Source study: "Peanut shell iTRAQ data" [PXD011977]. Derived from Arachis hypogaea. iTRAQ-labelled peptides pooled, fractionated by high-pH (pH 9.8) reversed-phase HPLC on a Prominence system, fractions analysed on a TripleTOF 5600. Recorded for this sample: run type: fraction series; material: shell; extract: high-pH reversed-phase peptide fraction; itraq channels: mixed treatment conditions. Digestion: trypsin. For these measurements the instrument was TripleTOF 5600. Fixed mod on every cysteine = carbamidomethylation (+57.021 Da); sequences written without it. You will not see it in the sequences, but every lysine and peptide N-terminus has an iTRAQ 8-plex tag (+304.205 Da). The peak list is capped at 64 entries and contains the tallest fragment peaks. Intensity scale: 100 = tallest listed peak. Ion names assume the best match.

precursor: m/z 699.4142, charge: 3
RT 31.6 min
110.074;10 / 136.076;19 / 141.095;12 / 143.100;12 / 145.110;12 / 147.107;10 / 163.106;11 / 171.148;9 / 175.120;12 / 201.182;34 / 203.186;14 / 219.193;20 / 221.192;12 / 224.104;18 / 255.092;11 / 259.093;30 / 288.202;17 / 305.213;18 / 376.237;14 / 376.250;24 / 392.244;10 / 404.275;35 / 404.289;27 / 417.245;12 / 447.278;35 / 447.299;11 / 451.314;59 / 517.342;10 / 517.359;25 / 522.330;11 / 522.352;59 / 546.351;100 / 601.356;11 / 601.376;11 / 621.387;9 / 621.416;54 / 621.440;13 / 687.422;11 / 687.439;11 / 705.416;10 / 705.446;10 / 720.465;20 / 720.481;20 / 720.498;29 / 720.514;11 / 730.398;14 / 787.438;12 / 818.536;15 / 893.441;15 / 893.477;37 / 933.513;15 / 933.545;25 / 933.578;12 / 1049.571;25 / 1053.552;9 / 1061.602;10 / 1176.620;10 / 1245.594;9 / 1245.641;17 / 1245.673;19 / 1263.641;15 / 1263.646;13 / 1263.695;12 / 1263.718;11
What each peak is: 404.275: b_1, 451.314: y_1, 517.359: b_2, 522.352: y_2, 621.416: y_3, 687.439: b_4-H2O, 705.446: b_4, 720.498: y_4, 818.536: b_5, 933.545: b_6, 1061.602: b_8, 1176.620: b_9, 1245.673: b_10-H2O, 1263.646: b_10
Likeliest peptide: VITSLDAGDSIVVAK
Match probability: 0.99
Molecular formula: C79[13C]14H162N22[15N]2O29
Monoisotopic mass: 2095.2350 Da
Error: -6.8 ppm
Matched intensity: 30%
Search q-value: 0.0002